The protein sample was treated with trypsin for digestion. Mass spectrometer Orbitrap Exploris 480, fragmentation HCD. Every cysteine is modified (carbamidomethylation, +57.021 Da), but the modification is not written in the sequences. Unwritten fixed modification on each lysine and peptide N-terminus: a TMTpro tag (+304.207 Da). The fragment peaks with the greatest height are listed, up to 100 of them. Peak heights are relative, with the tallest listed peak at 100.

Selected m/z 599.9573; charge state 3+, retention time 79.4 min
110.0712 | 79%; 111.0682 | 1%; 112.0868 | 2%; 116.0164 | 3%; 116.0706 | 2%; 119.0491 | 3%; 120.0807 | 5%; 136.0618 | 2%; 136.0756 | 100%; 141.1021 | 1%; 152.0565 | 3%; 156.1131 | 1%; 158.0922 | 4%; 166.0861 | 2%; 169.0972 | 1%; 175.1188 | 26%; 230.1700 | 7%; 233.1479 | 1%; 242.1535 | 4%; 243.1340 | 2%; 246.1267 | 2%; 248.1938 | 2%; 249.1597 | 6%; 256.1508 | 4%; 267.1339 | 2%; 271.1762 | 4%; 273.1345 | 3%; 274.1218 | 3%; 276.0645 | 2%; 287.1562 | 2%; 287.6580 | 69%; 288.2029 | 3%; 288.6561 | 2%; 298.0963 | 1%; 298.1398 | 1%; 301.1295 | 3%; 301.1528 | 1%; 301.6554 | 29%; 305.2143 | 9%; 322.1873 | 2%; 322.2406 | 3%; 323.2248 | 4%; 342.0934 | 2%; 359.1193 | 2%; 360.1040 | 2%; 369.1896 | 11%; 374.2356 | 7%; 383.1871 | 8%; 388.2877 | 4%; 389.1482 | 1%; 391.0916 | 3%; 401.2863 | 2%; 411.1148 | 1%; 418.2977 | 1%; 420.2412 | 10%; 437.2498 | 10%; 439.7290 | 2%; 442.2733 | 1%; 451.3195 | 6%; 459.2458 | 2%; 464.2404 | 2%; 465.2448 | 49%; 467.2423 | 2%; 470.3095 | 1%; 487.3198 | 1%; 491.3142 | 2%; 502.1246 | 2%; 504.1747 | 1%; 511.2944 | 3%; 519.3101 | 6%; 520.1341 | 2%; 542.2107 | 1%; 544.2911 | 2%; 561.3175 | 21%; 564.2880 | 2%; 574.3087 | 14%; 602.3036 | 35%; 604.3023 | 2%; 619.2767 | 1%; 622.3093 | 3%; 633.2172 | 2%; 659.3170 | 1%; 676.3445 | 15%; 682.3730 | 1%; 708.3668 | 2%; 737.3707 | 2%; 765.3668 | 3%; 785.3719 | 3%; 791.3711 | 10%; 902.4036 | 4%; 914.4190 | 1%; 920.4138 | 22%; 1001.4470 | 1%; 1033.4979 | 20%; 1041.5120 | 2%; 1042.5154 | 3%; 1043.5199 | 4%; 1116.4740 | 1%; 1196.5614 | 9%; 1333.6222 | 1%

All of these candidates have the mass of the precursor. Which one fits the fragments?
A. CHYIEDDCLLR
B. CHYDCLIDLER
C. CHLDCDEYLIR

A - CHYIEDDCLLR. Series b and y, matched ions: 17 for A, 9 for B and 8 for C.

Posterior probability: 0.99
Assigned peaks: 136.0756 is Imm-Y; 110.0712 is Imm-H; 465.2448 is b1+; 602.3036 is b2+; 301.6554 is b2++; 175.1188 is y1+; 920.4138 is y7+; 561.3175 is y4+; 1033.4979 is y8+; 676.3445 is y5+; 574.3087 is a2+; 791.3711 is y6+; 437.2498 is a1+; 305.2143 is whole tag; 1196.5614 is y9+; 383.1871 is b3++; 158.0922 is y1-NH3+; 902.4036 is y7-H2O+; 271.1762 is y2-NH3+; 301.1295 is HY internal; 391.0916 is DDC internal; 288.2029 is y2+; 273.1345 is HY-CO internal; 274.1218 is CL internal; 765.3668 is b3+; 276.0645 is DC internal; 246.1267 is CL-CO internal; 401.2863 is y3+; 520.1341 is EDDC internal; 737.3707 is a3+; 112.0868 is Imm-R-NH3; 243.1340 is IE internal; 342.0934 is EDD-H2O internal; 439.7290 is b4++; 544.2911 is y4-NH3+; 360.1040 is EDD internal; 504.1747 is DDCL internal; 659.3170 is y5-NH3+; 619.2767 is b7++; 1333.6222 is y10+; 389.1482 is DCL internal